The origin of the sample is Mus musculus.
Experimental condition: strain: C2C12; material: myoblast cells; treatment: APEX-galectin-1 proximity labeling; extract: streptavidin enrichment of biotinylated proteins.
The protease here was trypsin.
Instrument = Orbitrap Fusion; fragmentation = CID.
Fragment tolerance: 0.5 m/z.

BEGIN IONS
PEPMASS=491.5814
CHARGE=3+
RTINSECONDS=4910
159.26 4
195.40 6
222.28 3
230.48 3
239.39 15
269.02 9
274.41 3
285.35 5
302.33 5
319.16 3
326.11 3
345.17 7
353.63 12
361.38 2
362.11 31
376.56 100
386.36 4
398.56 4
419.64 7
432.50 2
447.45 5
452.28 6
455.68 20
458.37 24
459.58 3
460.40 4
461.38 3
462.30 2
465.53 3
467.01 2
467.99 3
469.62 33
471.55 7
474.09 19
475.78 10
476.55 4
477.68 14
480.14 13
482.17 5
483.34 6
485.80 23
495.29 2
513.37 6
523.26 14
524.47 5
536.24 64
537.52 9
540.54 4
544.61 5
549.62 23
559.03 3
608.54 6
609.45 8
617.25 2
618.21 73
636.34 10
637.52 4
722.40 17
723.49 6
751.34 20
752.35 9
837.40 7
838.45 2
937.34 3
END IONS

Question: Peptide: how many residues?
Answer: 9 amino acid residues.

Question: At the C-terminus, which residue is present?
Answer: K, that is, lysine.

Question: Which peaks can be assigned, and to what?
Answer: 536.24 y2, 722.40 y3, 362.11 y3(2+), 837.40 y4, 475.78 y5(2+), 618.21 y7(2+), 523.26 b4, 636.34 b5, 751.34 b6, 376.56 b6(2+), 469.62 b7(2+), 549.62 b8(2+), 485.80 prec-H2O(3+), 637.52 b5 M+1, 723.49 y3 M+1, 752.35 b6 M+1, 838.45 y4 M+1

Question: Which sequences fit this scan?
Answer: THFHIDWC[Carbamidomethyl]K[TMT6plex] [99%]

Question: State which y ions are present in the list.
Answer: y2, y3, y4, y5 and y7.

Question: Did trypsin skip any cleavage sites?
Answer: Count: 0.

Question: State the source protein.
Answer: Epsilon-sarcoglycan (Sgce, O70258), residues 264 to 272.